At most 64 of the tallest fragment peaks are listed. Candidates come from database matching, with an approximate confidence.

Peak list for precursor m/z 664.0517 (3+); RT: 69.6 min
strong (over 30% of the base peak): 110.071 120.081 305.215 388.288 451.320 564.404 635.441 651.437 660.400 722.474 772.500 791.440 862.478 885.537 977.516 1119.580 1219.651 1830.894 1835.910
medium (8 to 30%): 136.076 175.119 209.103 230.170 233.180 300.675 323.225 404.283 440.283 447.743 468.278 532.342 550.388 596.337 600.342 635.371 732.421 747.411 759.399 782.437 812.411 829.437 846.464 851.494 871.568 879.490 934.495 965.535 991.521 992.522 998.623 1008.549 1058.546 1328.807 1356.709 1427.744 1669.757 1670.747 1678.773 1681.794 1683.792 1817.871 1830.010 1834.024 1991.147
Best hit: (tmtpro)-VQQMAEQVHALK(tmtpro)
Assignment confidence: 0.99
Modified residues: a TMTpro tag on the N-terminus and a TMTpro tag on K12
Mass error: +0.3 ppm
Intensity explained: 41%
Bond coverage: 11 of 11
Measured neutral mass: 1989.133 Da
Order taken from the database: none
Peak labels: 110.071 (Imm-H), 305.215 (whole tag), 404.283 (b1), 451.320 (y1), 532.342 (b2), 564.404 (y2), 635.441 (y3), 660.400 (b3), 772.500 (y4), 791.440 (b4), 862.478 (b5), 871.568 (y5), 991.521 (b6), 1119.580 (b7)

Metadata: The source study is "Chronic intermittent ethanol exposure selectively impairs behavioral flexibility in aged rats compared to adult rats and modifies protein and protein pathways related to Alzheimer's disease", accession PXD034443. In terms of species, the sample is from Rattus norvegicus. Sample conditions: material: hippocampus; time: young adult (8 weeks old at start); tmt mix: ethanol gavage and water gavage rats; fraction: 8. Peptides were generated by digestion with trypsin. MS used: Q Exactive HF.